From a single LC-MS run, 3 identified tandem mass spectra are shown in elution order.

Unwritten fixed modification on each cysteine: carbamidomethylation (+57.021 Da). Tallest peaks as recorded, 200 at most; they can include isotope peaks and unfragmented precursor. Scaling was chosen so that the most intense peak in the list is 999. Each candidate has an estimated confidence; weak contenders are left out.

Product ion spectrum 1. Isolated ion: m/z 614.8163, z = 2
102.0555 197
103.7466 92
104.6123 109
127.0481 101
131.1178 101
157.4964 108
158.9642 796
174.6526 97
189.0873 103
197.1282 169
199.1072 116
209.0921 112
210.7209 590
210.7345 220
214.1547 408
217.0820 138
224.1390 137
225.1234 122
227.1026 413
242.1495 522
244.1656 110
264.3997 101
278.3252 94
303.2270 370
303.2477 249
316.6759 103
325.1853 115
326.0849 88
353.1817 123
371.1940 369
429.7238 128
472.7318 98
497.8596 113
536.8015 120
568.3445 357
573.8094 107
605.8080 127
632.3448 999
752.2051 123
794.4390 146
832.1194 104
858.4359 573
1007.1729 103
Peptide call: QLEPEPGAM[+15.9949]LK
Confidence: 0.90
Peak labels: 102.0555 is immonium E; 214.1547 is a2; 224.1390 is b2-H2O; 225.1234 is b2-NH3; 242.1495 is b2; 316.6759 is y6²⁺; 353.1817 is b3-H2O; 371.1940 is b3; 429.7238 is y8²⁺; 568.3445 is y6-CH4SO; 605.8080 is precursor-H2O²⁺; 632.3448 is y6; 794.4390 is y8-CH4SO; 858.4359 is y8

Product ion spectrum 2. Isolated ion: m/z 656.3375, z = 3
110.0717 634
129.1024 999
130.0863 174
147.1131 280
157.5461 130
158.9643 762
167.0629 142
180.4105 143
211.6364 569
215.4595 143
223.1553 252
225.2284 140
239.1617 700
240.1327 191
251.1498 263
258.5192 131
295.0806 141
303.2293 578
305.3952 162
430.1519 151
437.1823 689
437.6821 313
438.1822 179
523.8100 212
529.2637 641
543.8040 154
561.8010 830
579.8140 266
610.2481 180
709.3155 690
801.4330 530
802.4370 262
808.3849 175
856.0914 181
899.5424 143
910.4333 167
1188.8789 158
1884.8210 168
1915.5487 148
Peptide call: HLDEDVVTEKPDTEVIK
Confidence: 0.90
Peak labels: 110.0717 is immonium H; 129.1024 is y1-H2O; 130.0863 is y1-NH3; 147.1131 is y1; 223.1553 is a2; 251.1498 is b2; 610.2481 is b5; 709.3155 is b6; 801.4330 is y7; 802.4370 is y7+i; 808.3849 is b7

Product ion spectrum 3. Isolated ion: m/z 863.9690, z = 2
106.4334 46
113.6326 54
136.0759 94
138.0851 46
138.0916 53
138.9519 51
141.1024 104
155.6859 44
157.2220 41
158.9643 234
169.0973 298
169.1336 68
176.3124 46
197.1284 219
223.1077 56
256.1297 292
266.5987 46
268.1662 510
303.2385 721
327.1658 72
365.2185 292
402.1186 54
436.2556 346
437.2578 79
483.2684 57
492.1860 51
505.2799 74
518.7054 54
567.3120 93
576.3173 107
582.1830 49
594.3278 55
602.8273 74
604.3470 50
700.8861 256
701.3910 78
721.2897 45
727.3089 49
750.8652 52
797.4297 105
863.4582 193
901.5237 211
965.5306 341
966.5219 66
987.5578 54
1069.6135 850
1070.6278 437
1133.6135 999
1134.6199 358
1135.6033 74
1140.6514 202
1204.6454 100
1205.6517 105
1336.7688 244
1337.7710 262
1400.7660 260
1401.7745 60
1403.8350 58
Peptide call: SAPAPVAPAPAPAPM[+15.9949]PIR
Confidence: 0.90
Peak labels: 256.1297 is b3; 268.1662 is int. APV; 327.1658 is b4; 365.2185 is int. PAPV; 436.2556 is int. PAPVA; 437.2578 is int. PAPVA+i; 483.2684 is y9²⁺; 505.2799 is b6-H2O; 567.3120 is y11²⁺; 576.3173 is b7-H2O; 594.3278 is b7; 602.8273 is y12²⁺; 700.8861 is y14²⁺; 701.3910 is y14²⁺+i; 797.4297 is y7; 901.5237 is y9-CH4SO; 965.5306 is y9; 1069.6135 is y11-CH4SO; 1133.6135 is y11; 1134.6199 is y11+i; 1140.6514 is y12-CH4SO; 1204.6454 is y12; 1205.6517 is y12+i; 1336.7688 is y14-CH4SO; 1337.7710 is y14-CH4SO+i; 1400.7660 is y14; 1401.7745 is y14+i

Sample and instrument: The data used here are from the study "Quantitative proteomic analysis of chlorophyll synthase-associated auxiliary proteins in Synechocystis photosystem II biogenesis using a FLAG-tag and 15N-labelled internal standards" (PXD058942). Derived from Synechocystis sp. PCC 6803. Digestion of the proteins employed trypsin. Analysis was carried out on Q Exactive HF.